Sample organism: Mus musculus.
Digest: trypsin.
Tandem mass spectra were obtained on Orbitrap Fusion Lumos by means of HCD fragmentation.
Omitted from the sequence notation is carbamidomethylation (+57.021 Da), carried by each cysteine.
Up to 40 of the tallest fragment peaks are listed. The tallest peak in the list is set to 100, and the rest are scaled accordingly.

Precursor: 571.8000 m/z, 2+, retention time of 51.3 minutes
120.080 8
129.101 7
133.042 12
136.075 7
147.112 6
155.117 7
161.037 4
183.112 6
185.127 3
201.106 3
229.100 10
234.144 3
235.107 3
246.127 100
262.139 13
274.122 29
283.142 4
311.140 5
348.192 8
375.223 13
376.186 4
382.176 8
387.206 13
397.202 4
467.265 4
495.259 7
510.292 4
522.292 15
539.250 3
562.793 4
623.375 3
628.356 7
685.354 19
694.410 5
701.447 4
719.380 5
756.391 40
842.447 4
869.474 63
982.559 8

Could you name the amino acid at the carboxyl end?
K = lysine.

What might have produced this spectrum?
CLLAYFLDK (very strong)

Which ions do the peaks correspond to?
147.112	y1
262.139	y2
375.223	y3
522.292	y4
685.354	y5
756.391	y6
869.474	y7
982.559	y8
274.122	b2
387.206	b3
129.101	y1-H2O
133.042	a1
246.127	a2
562.793	precursor-H2O^2
185.127	int LA
235.107	int AY
283.142	int YF-CO
311.140	int YF
348.192	int LAY
376.186	int FLD
382.176	int AYF
495.259	int LAYF
539.250	int YFLD
120.080	Imm-F
136.075	Imm-Y

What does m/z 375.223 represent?
Ion: y3. m/z: 375.223. Corresponds to the last 3 residues (LDK), charge 1+.